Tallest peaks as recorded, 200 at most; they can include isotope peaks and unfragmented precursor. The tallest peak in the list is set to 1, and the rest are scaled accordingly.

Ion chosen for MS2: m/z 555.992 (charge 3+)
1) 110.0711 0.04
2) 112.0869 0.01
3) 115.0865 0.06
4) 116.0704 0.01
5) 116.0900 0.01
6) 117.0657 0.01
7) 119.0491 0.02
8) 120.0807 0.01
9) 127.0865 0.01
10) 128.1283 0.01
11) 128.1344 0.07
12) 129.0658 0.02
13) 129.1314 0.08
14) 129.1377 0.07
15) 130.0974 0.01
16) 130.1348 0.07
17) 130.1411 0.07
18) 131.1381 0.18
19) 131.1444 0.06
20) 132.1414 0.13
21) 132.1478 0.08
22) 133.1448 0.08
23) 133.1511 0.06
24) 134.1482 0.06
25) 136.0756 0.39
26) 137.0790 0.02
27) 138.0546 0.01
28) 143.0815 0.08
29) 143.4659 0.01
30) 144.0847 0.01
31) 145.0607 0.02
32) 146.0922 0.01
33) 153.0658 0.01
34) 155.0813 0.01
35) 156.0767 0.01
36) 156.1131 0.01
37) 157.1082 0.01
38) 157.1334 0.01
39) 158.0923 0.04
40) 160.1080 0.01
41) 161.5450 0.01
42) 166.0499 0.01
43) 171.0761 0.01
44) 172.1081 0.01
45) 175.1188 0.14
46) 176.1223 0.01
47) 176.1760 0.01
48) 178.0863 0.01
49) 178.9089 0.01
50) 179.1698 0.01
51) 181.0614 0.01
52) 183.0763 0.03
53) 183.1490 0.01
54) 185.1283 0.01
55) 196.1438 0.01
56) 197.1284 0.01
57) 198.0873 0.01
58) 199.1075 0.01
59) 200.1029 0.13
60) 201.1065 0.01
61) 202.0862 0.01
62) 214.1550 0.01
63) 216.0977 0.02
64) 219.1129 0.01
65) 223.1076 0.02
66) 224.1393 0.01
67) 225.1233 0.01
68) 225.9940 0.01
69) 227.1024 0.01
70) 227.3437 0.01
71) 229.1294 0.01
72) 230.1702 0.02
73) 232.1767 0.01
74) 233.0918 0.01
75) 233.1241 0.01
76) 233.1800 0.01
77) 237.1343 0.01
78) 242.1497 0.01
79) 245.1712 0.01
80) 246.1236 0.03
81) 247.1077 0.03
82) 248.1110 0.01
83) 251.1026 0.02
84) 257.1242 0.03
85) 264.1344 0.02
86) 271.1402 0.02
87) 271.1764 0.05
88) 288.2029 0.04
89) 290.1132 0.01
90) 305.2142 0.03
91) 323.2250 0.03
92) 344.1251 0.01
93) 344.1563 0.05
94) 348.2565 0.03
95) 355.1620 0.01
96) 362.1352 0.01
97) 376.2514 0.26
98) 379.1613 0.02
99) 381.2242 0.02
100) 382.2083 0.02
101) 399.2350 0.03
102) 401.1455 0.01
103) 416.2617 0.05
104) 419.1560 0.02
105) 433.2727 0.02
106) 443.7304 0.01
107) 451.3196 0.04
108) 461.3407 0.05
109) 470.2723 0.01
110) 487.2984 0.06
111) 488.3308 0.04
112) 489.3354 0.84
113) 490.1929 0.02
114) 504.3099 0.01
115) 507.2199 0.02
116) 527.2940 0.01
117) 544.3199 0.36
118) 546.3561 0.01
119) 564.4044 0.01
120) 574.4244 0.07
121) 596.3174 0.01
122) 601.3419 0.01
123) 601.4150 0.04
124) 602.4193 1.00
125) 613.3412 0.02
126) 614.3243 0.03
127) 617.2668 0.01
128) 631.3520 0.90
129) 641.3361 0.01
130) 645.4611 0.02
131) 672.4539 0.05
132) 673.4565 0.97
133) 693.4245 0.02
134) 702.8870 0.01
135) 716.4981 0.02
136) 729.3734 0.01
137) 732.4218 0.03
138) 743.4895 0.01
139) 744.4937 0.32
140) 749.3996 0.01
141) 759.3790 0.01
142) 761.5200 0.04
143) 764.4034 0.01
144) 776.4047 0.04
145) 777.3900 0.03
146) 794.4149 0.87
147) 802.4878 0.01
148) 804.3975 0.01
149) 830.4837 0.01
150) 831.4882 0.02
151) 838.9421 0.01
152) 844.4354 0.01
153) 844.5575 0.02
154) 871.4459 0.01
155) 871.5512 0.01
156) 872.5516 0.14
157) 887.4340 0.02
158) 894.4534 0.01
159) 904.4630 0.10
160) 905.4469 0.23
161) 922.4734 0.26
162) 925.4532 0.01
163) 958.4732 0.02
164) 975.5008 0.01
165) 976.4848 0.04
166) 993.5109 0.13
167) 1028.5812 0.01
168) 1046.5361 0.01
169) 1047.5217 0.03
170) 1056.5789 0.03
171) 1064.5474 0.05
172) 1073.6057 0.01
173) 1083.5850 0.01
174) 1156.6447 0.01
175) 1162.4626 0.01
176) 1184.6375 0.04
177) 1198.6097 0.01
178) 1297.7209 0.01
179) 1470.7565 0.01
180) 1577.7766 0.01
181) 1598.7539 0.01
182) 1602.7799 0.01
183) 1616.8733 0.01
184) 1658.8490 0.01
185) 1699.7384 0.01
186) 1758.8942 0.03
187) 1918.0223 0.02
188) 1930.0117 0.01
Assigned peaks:
175.1188: y1
288.2029: y2
416.2617: y3
487.2984: y4
544.3199: y5
631.3520: y6
794.4149: y7
922.4734: y8
993.5109: y9
1064.5474: y10
376.2514: b1
489.3354: b2
602.4193: b3
673.4565: b4
744.4937: b5
872.5516: b6
157.1082: y1-H2O
158.0923: y1-NH3
271.1764: y2-NH3
399.2350: y3-NH3
470.2723: y4-NH3
527.2940: y5-NH3
613.3412: y6-H2O
614.3243: y6-NH3
776.4047: y7-H2O
777.3900: y7-NH3
904.4630: y8-H2O
905.4469: y8-NH3
975.5008: y9-H2O
976.4848: y9-NH3
1046.5361: y10-H2O
1047.5217: y10-NH3
348.2565: a1
461.3407: a2
574.4244: a3
645.4611: a4
716.4981: a5
844.5575: a6
115.0865: int AA-CO
117.0657: int SG-CO
129.0658: int GA
143.0815: int AA
145.0607: int SG
157.1334: int IA-CO
172.1081: int AQ-CO
185.1283: int IA
198.0873: int SGA-H2O
200.1029: int AQ
214.1550: int QI-CO
216.0977: int SGA
223.1076: int YS-CO
233.0918: int YS-H2O
242.1497: int QI
251.1026: int YS
257.1242: int GAQ
271.1402: int AAQ
344.1563: int SGAQ
379.1613: int QYS
112.0869: immonium R-NH3
136.0756: immonium Y
305.2142: cleaved tag
128.1283: tag reporter
128.1344: tag reporter
129.1314: tag reporter
129.1377: tag reporter
130.1348: tag reporter
130.1411: tag reporter
131.1381: tag reporter
131.1444: tag reporter
132.1414: tag reporter
132.1478: tag reporter
133.1448: tag reporter
133.1511: tag reporter
134.1482: tag reporter
116.0900: int AA-CO iso1
137.0790: immonium Y iso1
144.0847: int AA iso1
176.1223: y1 iso1
201.1065: int AQ iso1
Candidate peptides: {"[TMTpro]-ALIAAQYSGAQIR": 0.99}
Chemical formula: C68[13C]7H125N19[15N]2O21 | Calculated mass: 1664.9534 Da | Intensity explained: 88% | Bonds covered: 12 of 12 | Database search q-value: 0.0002 | Order not shown by the fragments: none

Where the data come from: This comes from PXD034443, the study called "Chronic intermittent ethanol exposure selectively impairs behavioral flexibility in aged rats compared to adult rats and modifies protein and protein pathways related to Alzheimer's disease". Origin (species): Rattus norvegicus. Proteolysis: trypsin. What were the spectra measured on? Q Exactive HF.